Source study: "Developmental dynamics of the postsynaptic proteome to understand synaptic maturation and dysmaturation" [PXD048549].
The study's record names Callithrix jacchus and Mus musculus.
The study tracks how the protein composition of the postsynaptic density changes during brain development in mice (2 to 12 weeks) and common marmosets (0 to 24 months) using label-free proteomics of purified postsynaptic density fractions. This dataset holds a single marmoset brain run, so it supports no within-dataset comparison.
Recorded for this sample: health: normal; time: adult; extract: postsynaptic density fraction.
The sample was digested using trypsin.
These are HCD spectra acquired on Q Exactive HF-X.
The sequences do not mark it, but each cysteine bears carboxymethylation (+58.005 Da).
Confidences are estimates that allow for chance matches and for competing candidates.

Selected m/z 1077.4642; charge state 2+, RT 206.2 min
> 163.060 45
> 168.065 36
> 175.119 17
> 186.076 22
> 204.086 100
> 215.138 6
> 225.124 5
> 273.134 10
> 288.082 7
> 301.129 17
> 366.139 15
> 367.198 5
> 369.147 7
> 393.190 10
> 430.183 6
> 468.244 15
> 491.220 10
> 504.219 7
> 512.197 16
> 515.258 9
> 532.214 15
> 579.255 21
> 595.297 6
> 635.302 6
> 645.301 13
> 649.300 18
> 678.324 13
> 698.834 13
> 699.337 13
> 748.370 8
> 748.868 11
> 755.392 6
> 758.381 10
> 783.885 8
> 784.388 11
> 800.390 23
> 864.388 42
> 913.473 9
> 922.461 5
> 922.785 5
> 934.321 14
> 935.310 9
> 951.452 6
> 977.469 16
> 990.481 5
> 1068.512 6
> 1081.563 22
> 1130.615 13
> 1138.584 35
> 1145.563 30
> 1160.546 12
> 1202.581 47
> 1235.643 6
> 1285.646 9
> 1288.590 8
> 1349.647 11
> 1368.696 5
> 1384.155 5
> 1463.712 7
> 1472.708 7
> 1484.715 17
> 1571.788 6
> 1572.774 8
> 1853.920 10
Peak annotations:
* 175.119 = y1 +R
* 393.190 = y3 +AM(+15.99)
* 579.255 = y5 +GE
* 678.324 = y6 +V
* 864.388 = y8 +GE
* 977.469 = y9 +L
* 1145.563 = y11 +PA
* 1202.581 = y12 +G
* 1349.647 = y13 +F
* 504.219 = y4-H2O
* 515.258 = y5-CH4SO
* 800.390 = y8-CH4SO
* 913.473 = y9-CH4SO
* 1081.563 = y11-CH4SO
* 1138.584 = y12-CH4SO
* 1285.646 = y13-CH4SO
* 225.124 = b2-H2O
* 512.197 = b5-H2O
* 934.321 = b8-H2O
* 935.310 = b8-NH3
* 215.138 = a2
* 288.082 = internal GDD
* 468.244 = internal PALGE
Suggested sequence: ELGDDCNFGPALGEVGEAM(+15.99)R (prob. 99%)
PTMs: oxidation on M19; Monoisotopic mass: 2152.9041 Da; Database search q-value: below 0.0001; Observed mass: 2152.914 Da